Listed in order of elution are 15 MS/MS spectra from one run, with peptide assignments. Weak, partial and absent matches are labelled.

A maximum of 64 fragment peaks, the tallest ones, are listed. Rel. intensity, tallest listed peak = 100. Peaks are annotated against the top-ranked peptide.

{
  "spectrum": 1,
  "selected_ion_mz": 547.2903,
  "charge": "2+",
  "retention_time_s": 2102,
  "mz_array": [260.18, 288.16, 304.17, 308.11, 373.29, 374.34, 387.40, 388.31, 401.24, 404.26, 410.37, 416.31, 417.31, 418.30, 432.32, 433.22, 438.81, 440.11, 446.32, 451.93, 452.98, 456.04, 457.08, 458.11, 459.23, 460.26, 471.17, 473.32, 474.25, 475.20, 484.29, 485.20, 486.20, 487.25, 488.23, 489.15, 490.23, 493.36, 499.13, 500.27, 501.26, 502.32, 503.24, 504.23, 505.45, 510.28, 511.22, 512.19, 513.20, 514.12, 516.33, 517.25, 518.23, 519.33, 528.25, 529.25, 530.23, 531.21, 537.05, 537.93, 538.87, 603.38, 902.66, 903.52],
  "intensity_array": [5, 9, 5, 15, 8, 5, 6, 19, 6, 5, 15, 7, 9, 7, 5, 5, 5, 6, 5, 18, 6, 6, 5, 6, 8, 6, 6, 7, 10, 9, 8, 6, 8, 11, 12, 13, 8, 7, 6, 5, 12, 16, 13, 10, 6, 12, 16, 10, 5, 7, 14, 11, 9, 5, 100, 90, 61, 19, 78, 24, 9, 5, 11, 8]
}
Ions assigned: 260.18 [y2], 304.17 [b2], 486.20 [y5-17], 373.29 [b3-18], 473.32 [b4-17]
Putative peptide: RM[+15.9949]SVTEGGIK - 10%; alternatively QDETQTKIK with an M+3 precursor - 10%; alternatively Q[+0.9840]DETQTKIK with an M+2 precursor - 5%
Observed mass: 1092.566 Da

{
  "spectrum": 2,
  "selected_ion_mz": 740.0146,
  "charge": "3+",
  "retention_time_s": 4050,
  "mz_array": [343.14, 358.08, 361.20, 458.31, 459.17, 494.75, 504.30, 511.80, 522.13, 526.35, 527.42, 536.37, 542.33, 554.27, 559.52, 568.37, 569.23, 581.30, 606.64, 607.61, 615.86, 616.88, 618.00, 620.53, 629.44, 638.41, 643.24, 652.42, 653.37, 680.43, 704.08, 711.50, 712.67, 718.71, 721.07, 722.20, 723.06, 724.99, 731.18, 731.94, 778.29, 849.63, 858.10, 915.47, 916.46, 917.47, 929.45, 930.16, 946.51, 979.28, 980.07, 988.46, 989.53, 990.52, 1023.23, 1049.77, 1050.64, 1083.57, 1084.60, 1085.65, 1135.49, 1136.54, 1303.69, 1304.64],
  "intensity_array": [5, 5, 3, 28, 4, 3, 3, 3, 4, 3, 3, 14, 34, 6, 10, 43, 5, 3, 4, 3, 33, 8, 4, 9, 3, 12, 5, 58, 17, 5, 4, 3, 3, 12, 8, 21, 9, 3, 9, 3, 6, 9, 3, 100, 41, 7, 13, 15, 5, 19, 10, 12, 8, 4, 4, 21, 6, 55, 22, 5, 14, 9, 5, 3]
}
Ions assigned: 504.30 [y4], 915.47 [y8], 458.31 [y8(2+)], 1083.57 [y10], 542.33 [y10(2+)], 615.86 [y11(2+)], 849.63 [y15(2+)], 929.45 [y16(2+)], 979.28 [y17(2+)], 361.20 [b3], 778.29 [b6], 988.46 [b8], 494.75 [b8(2+)], 1135.49 [b9], 568.37 [b9(2+)], 1303.69 [b11], 652.42 [b11(2+)], 858.10 [b15(2+)], 343.14 [b3-18], 559.52 [b9-18(2+)], 916.46 [y8+i], 989.53 [b8+i], 1084.60 [y10+i], 1136.54 [b9+i], 1304.64 [b11+i]
Putative peptide: C[+71.0371]SVC[+57.0215]KEPIM[+15.9949]PAPGQEETVR - 70%
Observed mass: 2217.022 Da

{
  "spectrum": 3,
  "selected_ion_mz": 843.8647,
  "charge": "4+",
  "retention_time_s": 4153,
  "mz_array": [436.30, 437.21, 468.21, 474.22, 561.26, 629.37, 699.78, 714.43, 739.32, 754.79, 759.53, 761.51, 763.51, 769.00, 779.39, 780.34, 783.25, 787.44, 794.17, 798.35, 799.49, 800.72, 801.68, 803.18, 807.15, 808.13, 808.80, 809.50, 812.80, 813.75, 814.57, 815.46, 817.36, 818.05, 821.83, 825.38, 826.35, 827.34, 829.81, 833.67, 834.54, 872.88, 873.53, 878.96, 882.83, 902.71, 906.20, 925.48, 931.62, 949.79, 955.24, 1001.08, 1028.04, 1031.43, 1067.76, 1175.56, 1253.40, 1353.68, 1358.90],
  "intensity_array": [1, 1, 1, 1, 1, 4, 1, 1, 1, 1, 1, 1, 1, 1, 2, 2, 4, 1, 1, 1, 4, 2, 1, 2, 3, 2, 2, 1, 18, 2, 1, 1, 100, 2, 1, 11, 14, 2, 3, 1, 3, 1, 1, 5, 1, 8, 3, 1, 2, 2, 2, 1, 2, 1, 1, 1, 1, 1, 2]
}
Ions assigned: none made
Putative peptide: no reliable match
Observed mass: 3371.430 Da

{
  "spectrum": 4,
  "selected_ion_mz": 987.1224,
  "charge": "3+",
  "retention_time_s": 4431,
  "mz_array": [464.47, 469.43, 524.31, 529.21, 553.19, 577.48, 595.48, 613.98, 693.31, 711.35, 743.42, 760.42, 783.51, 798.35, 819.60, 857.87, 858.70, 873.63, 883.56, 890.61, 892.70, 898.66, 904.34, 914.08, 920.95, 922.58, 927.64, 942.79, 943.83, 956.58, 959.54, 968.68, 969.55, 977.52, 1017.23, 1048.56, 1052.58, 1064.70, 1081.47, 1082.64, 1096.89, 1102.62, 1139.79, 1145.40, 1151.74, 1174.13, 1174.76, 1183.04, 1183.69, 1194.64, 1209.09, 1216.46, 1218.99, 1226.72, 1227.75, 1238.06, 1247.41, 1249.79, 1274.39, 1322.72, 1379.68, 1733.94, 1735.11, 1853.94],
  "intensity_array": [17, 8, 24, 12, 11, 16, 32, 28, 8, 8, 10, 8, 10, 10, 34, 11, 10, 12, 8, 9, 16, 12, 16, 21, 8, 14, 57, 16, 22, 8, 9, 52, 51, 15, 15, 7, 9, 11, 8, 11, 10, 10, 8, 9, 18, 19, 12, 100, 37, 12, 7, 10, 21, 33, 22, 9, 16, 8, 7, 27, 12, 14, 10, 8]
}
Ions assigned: 927.64 [y10], 464.47 [y10(2+)], 529.21 [y11(2+)], 1226.72 [y13], 613.98 [y13(2+)], 819.60 [y18(2+)], 883.56 [y19(2+)], 1183.04 [y25(2+)], 1218.99 [y26(2+)], 1247.41 [y27(2+)], 524.31 [b7], 595.48 [b8], 1194.64 [b14], 1322.72 [b15], 1379.68 [b16], 1733.94 [b20], 1017.23 [b23(2+)], 1216.46 [b27(2+)], 1174.13 [y25-18(2+)], 577.48 [b8-18], 943.83 [b22-18(2+)], 1064.70 [b24-18(2+)], 1227.75 [y13+i], 1735.11 [b20+i]
Putative peptide: GPP[+15.9949]GAAGAP[+15.9949]GPQGFQGPAGEP[+15.9949]GEP[+15.9949]GQTGPAGAR - 35%
Observed mass: 2958.345 Da

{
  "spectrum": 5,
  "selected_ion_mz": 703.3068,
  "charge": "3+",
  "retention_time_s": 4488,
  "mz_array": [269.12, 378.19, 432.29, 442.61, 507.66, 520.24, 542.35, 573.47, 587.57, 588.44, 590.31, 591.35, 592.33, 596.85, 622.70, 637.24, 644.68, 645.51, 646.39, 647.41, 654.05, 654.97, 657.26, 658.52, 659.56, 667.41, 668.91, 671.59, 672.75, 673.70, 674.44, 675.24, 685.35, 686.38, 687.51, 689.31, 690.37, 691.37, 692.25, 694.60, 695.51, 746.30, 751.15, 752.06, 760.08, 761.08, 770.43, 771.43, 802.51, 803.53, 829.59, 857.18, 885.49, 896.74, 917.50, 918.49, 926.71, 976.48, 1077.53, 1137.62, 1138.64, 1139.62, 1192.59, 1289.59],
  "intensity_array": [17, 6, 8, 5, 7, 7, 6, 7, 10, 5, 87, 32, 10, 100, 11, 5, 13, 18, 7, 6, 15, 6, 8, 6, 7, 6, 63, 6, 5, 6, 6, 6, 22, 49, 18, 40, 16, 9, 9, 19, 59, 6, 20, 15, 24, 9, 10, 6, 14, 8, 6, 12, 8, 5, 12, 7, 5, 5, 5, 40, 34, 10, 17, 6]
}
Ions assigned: none made
Putative peptide: unidentified
Observed mass: 2106.899 Da

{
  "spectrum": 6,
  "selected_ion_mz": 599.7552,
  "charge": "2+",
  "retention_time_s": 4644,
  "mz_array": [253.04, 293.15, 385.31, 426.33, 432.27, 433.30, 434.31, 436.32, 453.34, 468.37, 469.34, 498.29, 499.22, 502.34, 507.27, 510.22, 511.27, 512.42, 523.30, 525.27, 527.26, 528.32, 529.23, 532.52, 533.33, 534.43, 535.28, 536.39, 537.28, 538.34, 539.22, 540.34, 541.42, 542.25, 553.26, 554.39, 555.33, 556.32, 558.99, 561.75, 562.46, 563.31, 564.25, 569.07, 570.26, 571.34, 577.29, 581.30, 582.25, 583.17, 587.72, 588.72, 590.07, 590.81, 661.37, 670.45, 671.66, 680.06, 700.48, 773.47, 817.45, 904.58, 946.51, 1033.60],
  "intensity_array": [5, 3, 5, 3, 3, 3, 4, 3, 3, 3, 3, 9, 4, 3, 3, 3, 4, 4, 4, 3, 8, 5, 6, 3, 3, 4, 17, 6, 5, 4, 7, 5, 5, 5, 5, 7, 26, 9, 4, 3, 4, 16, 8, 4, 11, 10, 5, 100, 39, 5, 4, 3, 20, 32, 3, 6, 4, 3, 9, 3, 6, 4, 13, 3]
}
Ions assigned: 529.23 [y4], 426.33 [b3], 670.45 [b5], 817.45 [b6], 946.51 [b7], 1033.60 [b8], 511.27 [y4-18], 523.30 [b4-18], 590.81 [p-18(2+)]
Putative peptide: [+27.9949]-QRIDEFESM[+15.9949] - 40%
Observed mass: 1197.496 Da

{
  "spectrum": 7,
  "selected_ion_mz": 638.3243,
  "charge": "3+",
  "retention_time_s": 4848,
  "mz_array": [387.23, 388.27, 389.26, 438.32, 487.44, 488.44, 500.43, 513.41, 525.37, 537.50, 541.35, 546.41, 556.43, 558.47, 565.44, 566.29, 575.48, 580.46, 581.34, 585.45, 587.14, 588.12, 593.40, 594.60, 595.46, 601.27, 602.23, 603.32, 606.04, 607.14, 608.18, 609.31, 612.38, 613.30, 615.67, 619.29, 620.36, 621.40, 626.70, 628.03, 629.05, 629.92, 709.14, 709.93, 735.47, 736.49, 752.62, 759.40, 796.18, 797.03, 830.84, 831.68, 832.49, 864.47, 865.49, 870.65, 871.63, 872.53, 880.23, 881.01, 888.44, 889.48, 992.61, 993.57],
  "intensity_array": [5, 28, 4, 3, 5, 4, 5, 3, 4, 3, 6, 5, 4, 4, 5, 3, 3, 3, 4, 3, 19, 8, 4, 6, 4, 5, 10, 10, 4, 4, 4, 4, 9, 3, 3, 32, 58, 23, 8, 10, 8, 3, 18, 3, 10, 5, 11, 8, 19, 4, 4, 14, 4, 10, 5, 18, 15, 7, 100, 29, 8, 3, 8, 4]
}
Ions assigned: 541.35 [y5], 709.14 [y13(2+)], 752.62 [y14(2+)], 796.18 [y15(2+)], 831.68 [y16(2+)], 880.23 [y17(2+)], 587.14 [y17(3+)], 619.29 [y18(3+)], 735.47 [b15(2+)]
Putative peptide: GPPASSPAPAPKFS[+79.9663]PVTPK - 45%; alternatively GPPASS[+79.9663]PAPAPKFSPVTPK - 25%; alternatively GPPAS[+79.9663]SPAPAPKFSPVTPK - 5%
Observed mass: 1911.951 Da

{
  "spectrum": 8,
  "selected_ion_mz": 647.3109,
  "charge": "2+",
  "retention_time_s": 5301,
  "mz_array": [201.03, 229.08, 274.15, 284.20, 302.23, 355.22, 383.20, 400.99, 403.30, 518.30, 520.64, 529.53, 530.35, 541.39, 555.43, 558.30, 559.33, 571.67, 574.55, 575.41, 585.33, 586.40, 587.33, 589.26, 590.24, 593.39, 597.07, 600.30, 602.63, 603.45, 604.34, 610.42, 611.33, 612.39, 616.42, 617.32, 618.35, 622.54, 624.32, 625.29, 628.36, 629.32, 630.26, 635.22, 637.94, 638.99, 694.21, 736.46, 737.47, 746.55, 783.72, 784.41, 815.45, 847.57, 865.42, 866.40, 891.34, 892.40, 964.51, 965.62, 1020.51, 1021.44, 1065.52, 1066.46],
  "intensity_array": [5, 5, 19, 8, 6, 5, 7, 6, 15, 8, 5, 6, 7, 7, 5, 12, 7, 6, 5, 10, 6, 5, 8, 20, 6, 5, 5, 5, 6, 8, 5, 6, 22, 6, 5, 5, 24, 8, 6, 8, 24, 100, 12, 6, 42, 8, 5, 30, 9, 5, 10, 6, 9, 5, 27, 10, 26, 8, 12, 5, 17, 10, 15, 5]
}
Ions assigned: 274.15 [y2], 403.30 [y3], 518.30 [y4], 589.26 [y5], 736.46 [y6], 865.42 [y7], 964.51 [y8], 558.30 [b5], 891.34 [b8], 1020.51 [b9], 229.08 [b2-18], 302.23 [a3], 637.94 [p-18(2+)], 590.24 [y5+i], 737.47 [y6+i], 866.40 [y7+i], 892.40 [b8+i], 965.62 [y8+i], 1021.44 [b9+i]
Putative peptide: M[+15.9949]VT[-18.0106]VEFADEVR - 45%
Observed mass: 1292.607 Da

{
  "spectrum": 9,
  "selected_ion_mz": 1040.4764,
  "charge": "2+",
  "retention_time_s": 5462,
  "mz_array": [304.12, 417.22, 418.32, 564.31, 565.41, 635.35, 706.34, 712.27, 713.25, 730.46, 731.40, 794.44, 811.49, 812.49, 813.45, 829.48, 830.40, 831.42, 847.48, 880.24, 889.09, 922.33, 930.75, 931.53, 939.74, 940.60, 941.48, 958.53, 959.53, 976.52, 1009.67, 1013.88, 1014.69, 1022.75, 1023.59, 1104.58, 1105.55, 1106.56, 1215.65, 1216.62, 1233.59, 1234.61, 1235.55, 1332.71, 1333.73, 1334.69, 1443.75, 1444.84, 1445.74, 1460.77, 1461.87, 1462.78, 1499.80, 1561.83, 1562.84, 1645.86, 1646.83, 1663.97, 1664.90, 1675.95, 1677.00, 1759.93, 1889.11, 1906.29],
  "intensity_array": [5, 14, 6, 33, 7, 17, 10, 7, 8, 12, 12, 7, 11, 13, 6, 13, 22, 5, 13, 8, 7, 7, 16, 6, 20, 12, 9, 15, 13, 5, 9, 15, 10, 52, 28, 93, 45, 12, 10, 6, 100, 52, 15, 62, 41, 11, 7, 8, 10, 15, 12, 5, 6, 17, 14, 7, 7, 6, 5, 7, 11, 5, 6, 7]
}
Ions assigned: 417.22 [y3], 564.31 [y4], 635.35 [y5], 706.34 [y6], 1104.58 [y10], 1233.59 [y11], 1332.71 [y12], 1460.77 [y13], 1561.83 [y14], 1675.95 [y15], 889.09 [y16(2+)], 939.74 [y17(2+)], 847.48 [b8], 976.52 [b9], 1445.74 [b14], 1663.97 [b16], 1215.65 [y11-18], 1443.75 [y13-17], 930.75 [y17-18(2+)], 730.46 [b7-18], 731.40 [b7-17], 829.48 [b8-18], 830.40 [b8-17], 958.53 [b9-18], 1499.80 [b15-17], 1645.86 [b16-18], 1889.11 [b18-17], 418.32 [y3+i], 565.41 [y4+i], 831.42 [b8-17+i], 1105.55 [y10+i], 1234.61 [y11+i], 1333.73 [y12+i], 1444.84 [y13-17+i], 1461.87 [y13+i], 1562.84 [y14+i], 1664.90 [b16+i]
Putative peptide: TTTTNTQVEGD[-18.0106]DEAAFLER - 40%; alternatively TTTTNTQVEGDD[-18.0106]EAAFLER - 35%; alternatively TTTTNTQVEGDDE[-18.0106]AAFLER - 10%
Protein's organism: Homo sapiens; Observed mass: 2078.938 Da

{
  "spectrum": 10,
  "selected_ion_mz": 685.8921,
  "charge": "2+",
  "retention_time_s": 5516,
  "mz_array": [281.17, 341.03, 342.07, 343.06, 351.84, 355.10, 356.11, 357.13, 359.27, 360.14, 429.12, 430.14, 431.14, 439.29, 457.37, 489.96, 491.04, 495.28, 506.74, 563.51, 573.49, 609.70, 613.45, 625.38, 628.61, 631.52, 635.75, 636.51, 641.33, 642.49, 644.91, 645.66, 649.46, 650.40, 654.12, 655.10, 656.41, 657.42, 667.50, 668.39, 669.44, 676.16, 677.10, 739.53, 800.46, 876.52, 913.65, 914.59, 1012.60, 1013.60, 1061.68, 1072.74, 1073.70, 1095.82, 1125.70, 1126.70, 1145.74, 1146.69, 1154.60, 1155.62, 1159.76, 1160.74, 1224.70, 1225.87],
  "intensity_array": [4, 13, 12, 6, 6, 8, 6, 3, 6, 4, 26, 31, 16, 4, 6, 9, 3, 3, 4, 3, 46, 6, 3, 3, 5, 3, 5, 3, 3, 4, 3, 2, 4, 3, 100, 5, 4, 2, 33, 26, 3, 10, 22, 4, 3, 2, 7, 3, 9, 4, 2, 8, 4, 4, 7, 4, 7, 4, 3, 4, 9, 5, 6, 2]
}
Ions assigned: 359.27 [y3], 876.52 [y8], 1072.74 [y10], 1159.76 [y11], 495.28 [b5], 800.46 [b8], 913.65 [b9], 1012.60 [b10], 1125.70 [b11], 1224.70 [b12], 281.17 [b3-18], 625.38 [a7], 677.10 [p-18(2+)], 914.59 [b9+i], 1013.60 [b10+i], 1073.70 [y10+i], 1126.70 [b11+i], 1160.74 [y11+i], 1225.87 [b12+i]
Putative peptide: QT[-18.0106]SPVSAM[+15.9949]LVLVK - 85%
Calculated monoisotopic mass: 1369.7639 Da; Share of listed intensity explained: 20%; Protein's organism: Homo sapiens; Observed mass: 1369.770 Da

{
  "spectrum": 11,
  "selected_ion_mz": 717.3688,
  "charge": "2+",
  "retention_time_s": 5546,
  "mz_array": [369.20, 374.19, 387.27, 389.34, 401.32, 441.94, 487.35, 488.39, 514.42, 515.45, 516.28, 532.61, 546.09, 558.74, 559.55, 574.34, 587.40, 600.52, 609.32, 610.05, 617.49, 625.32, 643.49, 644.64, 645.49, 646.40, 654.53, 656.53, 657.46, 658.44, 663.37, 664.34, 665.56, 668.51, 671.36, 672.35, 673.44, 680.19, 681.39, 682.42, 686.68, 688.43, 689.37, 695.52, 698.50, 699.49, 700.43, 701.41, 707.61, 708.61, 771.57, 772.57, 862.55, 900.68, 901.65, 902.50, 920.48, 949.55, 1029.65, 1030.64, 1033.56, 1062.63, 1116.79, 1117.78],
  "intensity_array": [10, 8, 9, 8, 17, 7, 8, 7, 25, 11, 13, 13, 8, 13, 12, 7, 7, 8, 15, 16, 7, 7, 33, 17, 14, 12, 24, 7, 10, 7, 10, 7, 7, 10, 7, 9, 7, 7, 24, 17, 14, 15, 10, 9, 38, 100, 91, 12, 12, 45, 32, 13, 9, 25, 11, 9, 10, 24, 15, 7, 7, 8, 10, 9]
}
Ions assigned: 401.32 [y3], 514.42 [y4], 643.49 [y5], 771.57 [y6], 900.68 [y7], 1029.65 [y8], 1116.79 [y9], 663.37 [b6], 920.48 [b8], 1033.56 [b9], 441.94 [y7-18(2+)], 387.27 [b4-18], 516.28 [b5-18], 708.61 [p-18(2+)], 644.64 [y5+i], 772.57 [y6+i], 901.65 [y7+i], 1030.64 [y8+i]
Putative peptide: [+27.9949]-GMTSEEKEILIR - 80%
Observed mass: 1432.723 Da

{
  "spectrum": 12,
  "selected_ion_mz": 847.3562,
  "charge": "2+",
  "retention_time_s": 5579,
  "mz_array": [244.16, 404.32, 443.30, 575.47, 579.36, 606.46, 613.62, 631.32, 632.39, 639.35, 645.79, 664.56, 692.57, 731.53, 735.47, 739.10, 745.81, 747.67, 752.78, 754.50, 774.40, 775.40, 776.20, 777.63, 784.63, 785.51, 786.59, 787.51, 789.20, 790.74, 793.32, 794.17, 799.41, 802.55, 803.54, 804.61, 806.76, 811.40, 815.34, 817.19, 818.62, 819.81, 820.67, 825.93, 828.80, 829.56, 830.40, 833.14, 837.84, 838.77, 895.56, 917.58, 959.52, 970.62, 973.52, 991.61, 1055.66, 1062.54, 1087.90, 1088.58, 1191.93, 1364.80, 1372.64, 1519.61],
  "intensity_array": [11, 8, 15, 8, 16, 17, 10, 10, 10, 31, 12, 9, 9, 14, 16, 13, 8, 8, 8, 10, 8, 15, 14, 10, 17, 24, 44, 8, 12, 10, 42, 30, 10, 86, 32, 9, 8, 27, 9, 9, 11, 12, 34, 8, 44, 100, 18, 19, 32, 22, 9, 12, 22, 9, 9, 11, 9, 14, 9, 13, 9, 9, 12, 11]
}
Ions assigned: 639.35 [y5], 799.41 [y6], 959.52 [y7], 1088.58 [y8], 443.30 [b4], 606.46 [b5], 735.47 [b6], 895.56 [b7], 1055.66 [b8], 1372.64 [b11], 1519.61 [b12]
Putative peptide: [+27.9949]-TTVLYEC[+57.0215]C[+57.0215]PGYM[+15.9949]R - 25%; alternatively [+27.9949]-TTVLYEC[+57.0215]C[+57.0215]P[+15.9949]GYMR - 15%
Observed mass: 1692.698 Da

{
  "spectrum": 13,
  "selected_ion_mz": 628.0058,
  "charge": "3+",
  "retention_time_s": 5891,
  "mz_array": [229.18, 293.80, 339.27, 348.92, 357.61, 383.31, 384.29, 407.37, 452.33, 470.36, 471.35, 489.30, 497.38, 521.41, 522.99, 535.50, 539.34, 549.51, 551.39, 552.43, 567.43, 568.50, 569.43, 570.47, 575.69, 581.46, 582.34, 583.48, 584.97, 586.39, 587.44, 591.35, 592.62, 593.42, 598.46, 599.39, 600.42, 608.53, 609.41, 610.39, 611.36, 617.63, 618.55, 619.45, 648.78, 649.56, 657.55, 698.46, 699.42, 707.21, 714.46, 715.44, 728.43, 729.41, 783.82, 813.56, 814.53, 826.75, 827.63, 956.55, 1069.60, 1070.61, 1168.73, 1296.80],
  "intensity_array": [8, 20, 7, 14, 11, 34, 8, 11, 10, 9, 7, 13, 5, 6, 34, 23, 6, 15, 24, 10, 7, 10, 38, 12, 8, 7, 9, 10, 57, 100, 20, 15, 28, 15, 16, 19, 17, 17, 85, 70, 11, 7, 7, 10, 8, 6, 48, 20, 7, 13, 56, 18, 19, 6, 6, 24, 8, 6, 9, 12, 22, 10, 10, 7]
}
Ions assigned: 569.43 [y5], 707.21 [y12(2+)], 827.63 [y14(2+)], 229.18 [b2], 470.36 [b4], 599.39 [b5], 657.55 [b11(2+)], 551.39 [y5-18], 339.27 [b3-18], 452.33 [b4-18], 581.46 [b5-18], 582.34 [b5-17], 1296.80 [b11-17], 552.43 [y5-18+i], 570.47 [y5+i]
Putative peptide: DIKLENLMLDKDGHIK - 80%
Observed mass: 1880.996 Da

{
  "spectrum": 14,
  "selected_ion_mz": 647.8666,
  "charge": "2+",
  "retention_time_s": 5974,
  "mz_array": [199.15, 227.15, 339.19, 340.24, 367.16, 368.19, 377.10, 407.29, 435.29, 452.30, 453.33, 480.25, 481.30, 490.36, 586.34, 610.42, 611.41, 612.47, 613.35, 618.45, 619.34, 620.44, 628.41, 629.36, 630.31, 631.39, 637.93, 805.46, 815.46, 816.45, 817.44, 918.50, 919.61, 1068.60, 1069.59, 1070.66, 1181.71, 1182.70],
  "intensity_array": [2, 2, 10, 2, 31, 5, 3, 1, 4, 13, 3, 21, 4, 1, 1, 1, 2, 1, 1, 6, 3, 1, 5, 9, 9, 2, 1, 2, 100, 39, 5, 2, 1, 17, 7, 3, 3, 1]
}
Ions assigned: 377.10 [y3], 490.36 [y4], 619.34 [y5], 815.46 [y7], 1068.60 [y10], 1181.71 [y11], 227.15 [b2], 480.25 [b5], 805.46 [b8], 918.50 [b9], 199.15 [a2], 452.30 [a5], 481.30 [b5+i], 620.44 [y5+i], 816.45 [y7+i], 919.61 [b9+i], 1069.59 [y10+i], 1182.70 [y11+i]
Putative peptide: IID[-18.0106]GVPVEITEK - 85%
Calculated monoisotopic mass: 1293.7180 Da; Share of listed intensity explained: 68%; Protein's organism: Homo sapiens; Observed mass: 1293.719 Da

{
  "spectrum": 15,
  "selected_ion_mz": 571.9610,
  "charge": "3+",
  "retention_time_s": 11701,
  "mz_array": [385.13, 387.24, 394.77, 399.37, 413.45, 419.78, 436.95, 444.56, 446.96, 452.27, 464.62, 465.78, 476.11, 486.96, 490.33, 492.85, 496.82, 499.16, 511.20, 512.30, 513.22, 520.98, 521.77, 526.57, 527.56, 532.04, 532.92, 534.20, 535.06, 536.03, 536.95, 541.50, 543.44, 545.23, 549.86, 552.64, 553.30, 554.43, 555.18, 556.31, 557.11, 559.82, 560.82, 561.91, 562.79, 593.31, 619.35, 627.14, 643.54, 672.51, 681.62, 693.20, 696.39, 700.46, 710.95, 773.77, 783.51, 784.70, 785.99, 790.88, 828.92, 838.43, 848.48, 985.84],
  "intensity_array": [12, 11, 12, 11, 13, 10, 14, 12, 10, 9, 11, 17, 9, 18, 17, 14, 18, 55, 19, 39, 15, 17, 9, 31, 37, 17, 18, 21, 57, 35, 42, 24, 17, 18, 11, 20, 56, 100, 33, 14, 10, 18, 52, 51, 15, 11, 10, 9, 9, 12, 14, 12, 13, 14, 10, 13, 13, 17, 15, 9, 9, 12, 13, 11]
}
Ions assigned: none made
Putative peptide: unidentified
Observed mass: 1712.861 Da

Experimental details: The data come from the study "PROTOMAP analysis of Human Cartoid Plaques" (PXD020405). Material from Homo sapiens was analysed. 100 µg protein extract separated on 10% SDS-PAGE; each lane cut into 22 bands, in-gel trypsin digestion; label-free LC-MS/MS on LTQ or LTQ Orbitrap Velos. Experimental condition: material: carotid atherosclerotic plaque tissue; clinical group: carotid atherosclerosis; method: SDS-PAGE in-gel tryptic digest, label-free LC-MS/MS; fraction: gel band 7. Digestion was done with trypsin. Fragmentation technique: CID. Fragments were measured at unit resolution, so match them within 0.5 m/z.